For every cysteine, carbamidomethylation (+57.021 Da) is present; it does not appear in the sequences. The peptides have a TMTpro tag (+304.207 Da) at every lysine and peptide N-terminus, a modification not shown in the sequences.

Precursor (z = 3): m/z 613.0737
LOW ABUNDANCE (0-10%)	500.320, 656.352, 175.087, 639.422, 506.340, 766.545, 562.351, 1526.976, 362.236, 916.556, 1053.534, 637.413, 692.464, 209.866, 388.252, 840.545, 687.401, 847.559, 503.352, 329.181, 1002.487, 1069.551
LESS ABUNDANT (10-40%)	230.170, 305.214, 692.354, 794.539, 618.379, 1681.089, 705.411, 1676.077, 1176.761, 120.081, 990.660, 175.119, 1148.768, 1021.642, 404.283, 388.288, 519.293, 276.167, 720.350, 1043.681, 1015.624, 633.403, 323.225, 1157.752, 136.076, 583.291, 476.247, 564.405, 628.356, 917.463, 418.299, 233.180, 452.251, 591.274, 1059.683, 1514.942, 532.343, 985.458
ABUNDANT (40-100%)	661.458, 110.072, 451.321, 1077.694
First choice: GKPVSVPLK (99%)
Monoisotopic mass: 1836.2018 Da; Cleavages seen: 7 of 8; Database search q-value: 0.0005; From protein: Hydroxyacid-oxoacid transhydrogenase, mitochondrial (ADHFE1, Q8IWW8); Location: 171-179; Precursor neutral mass: 1836.199 Da
Fragment ions:
ion	m/z
cleaved tag	305.214
b1	362.236
y1	451.321
y2	564.405
b7^2+	637.413
y3	661.458
a2	766.545
b2	794.539
y5	847.559
b4	990.660
y7	1043.681
b5-H2O	1059.683
b5	1077.694
a6	1148.768
b6	1176.761

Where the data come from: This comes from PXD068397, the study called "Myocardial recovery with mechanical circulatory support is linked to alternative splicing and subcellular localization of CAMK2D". Organism(s): Homo sapiens. The digestion used trypsin. Recorded on Q Exactive HF-X. These are deconvoluted peaks, so an ion of higher charge, the precursor included, can appear at its 1+ m/z.